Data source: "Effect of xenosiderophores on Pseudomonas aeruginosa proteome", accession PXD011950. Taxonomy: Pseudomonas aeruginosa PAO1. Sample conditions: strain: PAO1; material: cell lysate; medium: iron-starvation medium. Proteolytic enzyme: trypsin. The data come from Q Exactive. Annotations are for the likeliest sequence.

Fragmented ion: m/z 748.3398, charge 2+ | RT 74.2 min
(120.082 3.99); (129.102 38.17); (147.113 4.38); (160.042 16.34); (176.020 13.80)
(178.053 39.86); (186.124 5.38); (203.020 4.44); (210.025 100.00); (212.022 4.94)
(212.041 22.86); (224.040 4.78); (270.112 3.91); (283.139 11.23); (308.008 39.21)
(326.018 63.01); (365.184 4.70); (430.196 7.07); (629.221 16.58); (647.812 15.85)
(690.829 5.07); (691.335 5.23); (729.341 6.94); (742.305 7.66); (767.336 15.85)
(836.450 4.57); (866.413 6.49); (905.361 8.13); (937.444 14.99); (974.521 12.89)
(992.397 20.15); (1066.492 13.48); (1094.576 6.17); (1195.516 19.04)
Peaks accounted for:
ion	m/z
y1 +K	147.113
y3 +SM	365.184
y6 +TWD	767.336
y7 +V	866.413
y8 +A	937.444
y9 +E	1066.492
y10 +E	1195.516
y12^2 +GK	690.829
b4	430.196
b7 +EAV	729.341
y1-H2O	129.102
b3-H2O	283.139
y12^2 isotope	691.335
Top candidate: DGKEEAVTWDSMK
Match confidence: firm
Other contenders: none found
Modifications: none
Molecular formula: C63H98N16O24S
Calculated monoisotopic mass: 1494.6661 Da
Explained intensity: 27%
Bond coverage: 8 of 12
From protein: Penicillin-binding protein 1A (mrcA, Q07806)
Location: 363-375
Organism: Pseudomonas aeruginosa
Neutral mass: 1494.665 Da
Order not fixed by the main ion series: G2-K3, T8-D10, S11-M12